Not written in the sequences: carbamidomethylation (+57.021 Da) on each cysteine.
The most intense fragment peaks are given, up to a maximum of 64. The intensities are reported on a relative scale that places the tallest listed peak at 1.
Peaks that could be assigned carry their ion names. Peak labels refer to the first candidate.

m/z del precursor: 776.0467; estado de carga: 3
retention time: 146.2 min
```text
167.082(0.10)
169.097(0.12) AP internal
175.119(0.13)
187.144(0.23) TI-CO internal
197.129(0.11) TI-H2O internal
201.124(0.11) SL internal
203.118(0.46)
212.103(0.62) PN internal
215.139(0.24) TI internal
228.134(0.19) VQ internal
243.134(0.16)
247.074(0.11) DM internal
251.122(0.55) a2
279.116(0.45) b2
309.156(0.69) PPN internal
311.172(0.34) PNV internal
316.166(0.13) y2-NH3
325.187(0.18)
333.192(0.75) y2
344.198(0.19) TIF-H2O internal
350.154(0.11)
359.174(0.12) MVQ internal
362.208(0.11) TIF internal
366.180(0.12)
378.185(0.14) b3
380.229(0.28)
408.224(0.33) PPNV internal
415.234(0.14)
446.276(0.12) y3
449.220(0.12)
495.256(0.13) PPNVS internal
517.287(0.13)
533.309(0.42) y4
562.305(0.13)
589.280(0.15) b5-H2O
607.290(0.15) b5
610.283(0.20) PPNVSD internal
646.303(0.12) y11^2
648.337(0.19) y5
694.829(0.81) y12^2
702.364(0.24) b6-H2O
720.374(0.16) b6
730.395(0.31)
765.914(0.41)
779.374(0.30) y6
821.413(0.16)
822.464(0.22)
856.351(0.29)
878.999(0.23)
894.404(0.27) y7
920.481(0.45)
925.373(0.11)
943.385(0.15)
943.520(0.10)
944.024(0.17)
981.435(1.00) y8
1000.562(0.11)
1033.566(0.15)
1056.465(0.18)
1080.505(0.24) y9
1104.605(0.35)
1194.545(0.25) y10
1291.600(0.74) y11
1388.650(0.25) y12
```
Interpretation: FMVQTIFAPPNVSDMDSLWK (confidence 99%)
Mods: none
Precursor error: +0.4 ppm
Intensity explained: 67%
Backbone bonds with an ion: 15 of 19
Protein match: Vesicle-associated membrane protein-associated protein A (VAPA, A0A8P4G5P0)
Location: 88-107
Species: Dicentrarchus labrax
Precursor neutral mass: 2325.118 Da
Residues whose order the peaks leave open: F1-M2, Q4-T5, F7-A8, W19-K20

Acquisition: The sample analysed here came from Dicentrarchus labrax. Liver protein extracted in urea/thiourea/CHAPS, 2-D cleanup, SP3 preparation, Trypsin/LysC digestion; nanoLC on 50 cm C18 EASY-Spray column coupled to Q Exactive, positive DDA top-10 HCD; TOP3 precursor-intensity label-free quantification. The sample: material: liver; time: 85 days of feeding. Protein cleavage by trypsin. Data were collected on Q Exactive.